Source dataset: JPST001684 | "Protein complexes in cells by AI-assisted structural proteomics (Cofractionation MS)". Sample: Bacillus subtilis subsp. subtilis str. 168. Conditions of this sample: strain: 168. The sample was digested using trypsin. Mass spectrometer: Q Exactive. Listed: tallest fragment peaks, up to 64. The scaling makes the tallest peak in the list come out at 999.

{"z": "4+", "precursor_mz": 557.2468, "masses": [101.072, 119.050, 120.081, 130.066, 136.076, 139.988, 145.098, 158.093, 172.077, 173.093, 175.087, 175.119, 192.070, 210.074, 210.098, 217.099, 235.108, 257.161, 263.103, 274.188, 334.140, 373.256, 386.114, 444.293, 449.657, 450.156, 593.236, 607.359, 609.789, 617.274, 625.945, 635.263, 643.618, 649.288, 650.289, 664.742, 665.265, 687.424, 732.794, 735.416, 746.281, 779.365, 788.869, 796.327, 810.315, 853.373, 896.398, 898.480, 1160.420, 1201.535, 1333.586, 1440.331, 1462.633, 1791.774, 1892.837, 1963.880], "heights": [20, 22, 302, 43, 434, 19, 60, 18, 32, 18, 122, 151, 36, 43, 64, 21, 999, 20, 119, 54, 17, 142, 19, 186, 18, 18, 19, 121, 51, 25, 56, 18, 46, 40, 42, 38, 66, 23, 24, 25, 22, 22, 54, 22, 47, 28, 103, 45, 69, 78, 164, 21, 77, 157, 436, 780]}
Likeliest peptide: DFATSELEDNPAYQYAVVR plus a calcium ion in place of two protons (+37.947 Da), site not determined
Match confidence: fairly confident, 90%
Protein: Glucose-6-phosphate isomerase (pgi, P80860) | Position in protein: 239-257 | Species: Bacillus subtilis | Observed mass: 2224.958 Da
Fragment ions: a2 = 235.11, y17 = 1963.88, y16 = 1892.84, immonium Y = 136.08, immonium F = 120.08, y4 = 444.29, y11 = 1333.59, y15 = 1791.77, y1 = 175.12, y3 = 373.26, y5 = 607.36, b2 = 263.10, y15²⁺ = 896.40, y12 = 1462.63, int(AT-CO) = 145.10, y2 = 274.19, y7 = 898.48, y6 = 735.42, y2-NH3 = 257.16, immonium Q = 101.07, int(AT) = 173.09, y1-NH3 = 158.09, b3 = 334.14